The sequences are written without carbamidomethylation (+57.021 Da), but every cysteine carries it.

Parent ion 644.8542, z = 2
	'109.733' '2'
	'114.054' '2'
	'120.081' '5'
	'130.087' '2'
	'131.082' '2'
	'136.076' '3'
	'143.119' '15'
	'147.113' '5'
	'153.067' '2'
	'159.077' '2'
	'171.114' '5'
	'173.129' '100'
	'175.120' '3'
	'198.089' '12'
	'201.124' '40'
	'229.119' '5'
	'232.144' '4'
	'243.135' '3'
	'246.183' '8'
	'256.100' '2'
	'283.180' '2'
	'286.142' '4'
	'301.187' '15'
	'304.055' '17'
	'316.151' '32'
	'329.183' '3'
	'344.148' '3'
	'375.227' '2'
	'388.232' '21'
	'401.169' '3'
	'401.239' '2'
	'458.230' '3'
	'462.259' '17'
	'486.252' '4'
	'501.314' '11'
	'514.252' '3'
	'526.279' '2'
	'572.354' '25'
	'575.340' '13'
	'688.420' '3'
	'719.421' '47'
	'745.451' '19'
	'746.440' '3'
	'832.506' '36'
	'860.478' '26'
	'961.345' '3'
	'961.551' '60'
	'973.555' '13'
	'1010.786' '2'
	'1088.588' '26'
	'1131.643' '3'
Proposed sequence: SLDLDGIISEVK
Confidence in the match: 0.99
Modified residues: none
Protein match: Keratin, type II cytoskeletal 1 (Krt1, P04104)
Residues: 352-363
Organism: Mus musculus
Stretches of unproven order: S1-L2
Fragment matches:
* 130.09 = y1-NH3
* 143.12 = int(GI-CO)
* 147.11 = y1
* 171.11 = int(GI)
* 173.13 = a2
* 201.12 = b2
* 229.12 = int(LD)
* 246.18 = y2
* 286.14 = int(LDG)
* 316.15 = b3
* 344.15 = int(DLD)
* 375.23 = y3
* 401.17 = int(DLDG)
* 462.26 = y4
* 575.34 = y5
* 688.42 = y6
* 745.45 = y7
* 860.48 = y8
* 973.56 = y9
* 1088.59 = y10
Probably mixed in: ASGIELFAIGVGR [z=2] - b2 159.08, y1 175.12, y2 232.14, b4 329.18, y4 388.23, b5 458.23, y5 501.31, y6 572.35, y7 719.42, y8 832.51, y9 961.55

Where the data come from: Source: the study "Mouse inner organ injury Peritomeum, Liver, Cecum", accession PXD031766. Species of origin: Mus musculus. Sample details: strain: C57BL/6J; genotype: wild type; material: peritoneum; site: original labeled patch; treatment: surface matrix labeling with NHS-biotin and distant injury; time: 24 hours post injury; extract: streptavidin pulldown of biotin-labeled matrix. The proteins underwent trypsin digestion. Tandem mass spectra were obtained on Q Exactive HF by means of HCD fragmentation.